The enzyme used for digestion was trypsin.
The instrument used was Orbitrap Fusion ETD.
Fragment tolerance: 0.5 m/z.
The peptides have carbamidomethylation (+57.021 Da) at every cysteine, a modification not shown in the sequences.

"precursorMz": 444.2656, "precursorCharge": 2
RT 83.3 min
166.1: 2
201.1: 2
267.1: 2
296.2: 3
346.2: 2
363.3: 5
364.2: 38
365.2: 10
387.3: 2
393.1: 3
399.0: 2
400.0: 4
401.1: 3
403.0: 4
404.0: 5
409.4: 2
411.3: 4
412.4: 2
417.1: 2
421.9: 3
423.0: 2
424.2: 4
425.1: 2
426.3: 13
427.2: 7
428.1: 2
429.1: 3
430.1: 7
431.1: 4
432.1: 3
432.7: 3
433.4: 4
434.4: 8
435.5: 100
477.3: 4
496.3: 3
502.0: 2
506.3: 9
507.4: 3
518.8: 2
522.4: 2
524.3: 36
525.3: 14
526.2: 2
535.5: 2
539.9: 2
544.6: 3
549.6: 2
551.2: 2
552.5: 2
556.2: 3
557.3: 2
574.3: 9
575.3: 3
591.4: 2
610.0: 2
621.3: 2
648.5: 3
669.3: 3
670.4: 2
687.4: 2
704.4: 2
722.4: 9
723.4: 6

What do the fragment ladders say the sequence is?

The neutral mass calculated from the precursor m/z 444.2656 and charge 2+ is 886.517 Da.

y series, C-terminal end first, starting from the mass of water plus a proton (19.018):
y1 166.1: +147.1 = F
y2 267.1: +101.0 = T
y3 364.2: +97.1 = P
y4 477.3: +113.1 = L/I
y5 574.3: +97.0 = P
Taking the last y ion from MH+ leaves 313.2 = a stretch of undetermined residues

From the N-terminus, the b series, with one proton (1.007) as its origin:
b(n) 411.3: +410.3 = a stretch of undetermined residues
b(n) 524.3: +113.0 = L/I
b(n) 722.4: +198.1 = a gap (could be P + T, or V + V, in either order)
Mass difference, last b ion to MH+ minus H2O: 147.1 = F

Sequence with mass gaps: [313.2]PLPTF. Any L could be I.

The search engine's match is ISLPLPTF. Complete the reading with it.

The gap of 313.2 is ISL, calculated 313.200.
Whole peptide: calculated 886.516 Da, measured 886.517.

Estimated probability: 0.99
Explained peaks:
| m/z | ion |
|---|---|
| 166.1 | y1 +F |
| 267.1 | y2 +T |
| 364.2 | y3 +P |
| 477.3 | y4 +L |
| 574.3 | y5 +P |
| 411.3 | b4 |
| 524.3 | b5 +L |
| 722.4 | b7 +PT |
| 346.2 | y3-H2O |
| 556.2 | y5-H2O |
| 669.3 | y6-H2O |
| 296.2 | b3-H2O |
| 393.1 | b4-H2O |
| 506.3 | b5-H2O |
| 496.3 | a5 |
| 435.5 | precursor-H2O^2 |
| 365.2 | y3 M+1 |
| 507.4 | b5-H2O M+1 |
| 525.3 | b5 M+1 |
| 575.3 | y5 M+1 |